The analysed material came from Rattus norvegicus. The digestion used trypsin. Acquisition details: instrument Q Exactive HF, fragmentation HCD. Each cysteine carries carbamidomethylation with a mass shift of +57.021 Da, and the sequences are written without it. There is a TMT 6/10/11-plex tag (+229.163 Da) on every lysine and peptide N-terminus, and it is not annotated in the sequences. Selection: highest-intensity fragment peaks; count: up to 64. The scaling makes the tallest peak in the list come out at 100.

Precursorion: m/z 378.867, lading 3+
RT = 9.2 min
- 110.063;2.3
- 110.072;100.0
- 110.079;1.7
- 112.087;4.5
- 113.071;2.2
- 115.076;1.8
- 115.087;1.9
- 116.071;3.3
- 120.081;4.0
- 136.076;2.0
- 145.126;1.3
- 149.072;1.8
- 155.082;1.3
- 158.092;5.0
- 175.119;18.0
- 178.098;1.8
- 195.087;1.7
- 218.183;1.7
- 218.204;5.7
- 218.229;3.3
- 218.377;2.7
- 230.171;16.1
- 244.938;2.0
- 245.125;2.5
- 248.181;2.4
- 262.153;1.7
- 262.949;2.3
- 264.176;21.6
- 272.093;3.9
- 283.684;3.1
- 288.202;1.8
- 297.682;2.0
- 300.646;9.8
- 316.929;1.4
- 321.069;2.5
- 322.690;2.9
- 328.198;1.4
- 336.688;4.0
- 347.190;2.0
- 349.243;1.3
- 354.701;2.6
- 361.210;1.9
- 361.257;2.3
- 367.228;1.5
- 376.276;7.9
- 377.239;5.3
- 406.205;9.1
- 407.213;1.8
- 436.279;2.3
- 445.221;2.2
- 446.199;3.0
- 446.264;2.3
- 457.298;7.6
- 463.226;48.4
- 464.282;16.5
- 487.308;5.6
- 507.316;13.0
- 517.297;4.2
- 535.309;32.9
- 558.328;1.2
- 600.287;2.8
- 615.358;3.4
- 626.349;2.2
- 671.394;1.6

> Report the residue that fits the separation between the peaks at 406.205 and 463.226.
Delta = 57.021; match: glycine (G) (residue mass 57.021).

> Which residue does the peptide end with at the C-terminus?
R, arginine.

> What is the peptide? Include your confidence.
1. FSAHGGSSR [99%]

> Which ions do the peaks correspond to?
ion	m/z
immonium H	110.072
immonium R-NH3	112.087
immonium F	120.081
y1-NH3	158.092
y1	175.119
int HG	195.087
whole tag	230.171
y2-NH3	245.125
y2	262.153
y6++	300.646
b4++	336.688
a1	349.243
b1	377.239
y4	406.205
a2	436.279
y5-H2O	445.221
y5-NH3	446.199
b2-H2O	446.264
y5	463.226
a3	507.316
b3-H2O	517.297
b3	535.309
y6	600.287

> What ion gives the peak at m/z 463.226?
You are looking at y5 at m/z 463.226, which corresponds to the last 5 residues (GGSSR), charge 1+.

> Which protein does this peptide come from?
Glutamine-dependent NAD(+) synthetase (Nadsyn1, Q812E8), residues 468 to 476.